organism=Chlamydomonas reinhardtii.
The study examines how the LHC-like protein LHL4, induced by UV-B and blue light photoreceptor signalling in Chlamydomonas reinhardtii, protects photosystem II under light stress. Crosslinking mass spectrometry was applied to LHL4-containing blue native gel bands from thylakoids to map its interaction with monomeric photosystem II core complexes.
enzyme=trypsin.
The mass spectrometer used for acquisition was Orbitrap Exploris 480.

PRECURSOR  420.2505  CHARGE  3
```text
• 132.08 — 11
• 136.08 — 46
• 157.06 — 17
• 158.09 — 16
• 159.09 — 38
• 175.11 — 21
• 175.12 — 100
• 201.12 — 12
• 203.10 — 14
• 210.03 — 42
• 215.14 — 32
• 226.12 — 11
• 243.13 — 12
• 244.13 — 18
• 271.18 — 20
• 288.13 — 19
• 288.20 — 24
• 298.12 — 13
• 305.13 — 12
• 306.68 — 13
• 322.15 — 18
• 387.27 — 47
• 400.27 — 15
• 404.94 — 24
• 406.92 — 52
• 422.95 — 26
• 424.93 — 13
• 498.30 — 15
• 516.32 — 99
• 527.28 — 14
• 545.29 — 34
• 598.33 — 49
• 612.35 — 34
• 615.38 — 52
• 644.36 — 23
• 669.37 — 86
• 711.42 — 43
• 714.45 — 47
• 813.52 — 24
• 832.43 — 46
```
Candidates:
- TTDKVVVEVLR (firm, 99%)
PTMs: none
Elemental formula: C55H99N15O18
Calculated mass: 1257.7293 Da
Precursor error: +0.3 ppm
From protein: Phospholipid-transporting ATPase (CHLRE_16g656500v5, A0A2K3CT80)
Neutral mass: 1257.730 Da
Residues the ladder does not order: D3-K4
Ions assigned:
* 158.09 = y1-NH3
* 175.11 = a2
* 175.12 = y1
* 203.10 = b2
* 244.13 = int(DK)
* 271.18 = y2-NH3
* 288.20 = y2
* 387.27 = y3
* 498.30 = y4-H2O
* 516.32 = y4
* 527.28 = b5-H2O
* 545.29 = b5
* 615.38 = y5
* 644.36 = b6
* 714.45 = y6
* 813.52 = y7